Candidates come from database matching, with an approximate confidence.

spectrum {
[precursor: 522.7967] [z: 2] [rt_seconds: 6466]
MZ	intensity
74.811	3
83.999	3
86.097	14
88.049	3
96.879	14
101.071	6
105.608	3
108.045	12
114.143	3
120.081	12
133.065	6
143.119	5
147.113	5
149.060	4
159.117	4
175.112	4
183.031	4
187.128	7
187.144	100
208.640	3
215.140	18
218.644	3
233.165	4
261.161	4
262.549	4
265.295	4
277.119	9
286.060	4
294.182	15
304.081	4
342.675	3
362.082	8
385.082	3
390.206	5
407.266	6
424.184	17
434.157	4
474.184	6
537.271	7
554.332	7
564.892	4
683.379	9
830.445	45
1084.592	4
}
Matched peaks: immonium L/I at 86.097 | immonium F at 120.081 | y_1+ at 147.113 | a_2+ at 187.144 | b_2+ at 215.140 | LF-CO internal at 233.165 | LF internal at 261.161 | FE internal at 277.119 | y_2+ at 294.182 | LFE internal at 390.206 | y_3+ at 407.266 | FEF internal at 424.184 | LFEF internal at 537.271 | y_4+ at 554.332 | y_5+ at 683.379 | y_6+ at 830.445
Top candidate: TLFEFIFK 90%
PTMs: none | Molecular formula: C54H77N9O12 | Precursor mass error: +9.3 ppm | Bonds covered: 6 of 7 | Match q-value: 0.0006 | Neutral mass: 1043.579 Da | Residues the ladder does not order: T1-L2

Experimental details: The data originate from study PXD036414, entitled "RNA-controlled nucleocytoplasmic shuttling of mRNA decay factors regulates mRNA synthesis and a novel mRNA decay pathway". The sample originates from Saccharomyces cerevisiae. The sample: treatment: anti-FLAG pull-down (bait Xrn1-FLAG); extract: SDS-PAGE in-gel tryptic digest. Peptides were generated by digestion with trypsin. For these measurements the instrument was Q Exactive and fragmentation was done by HCD.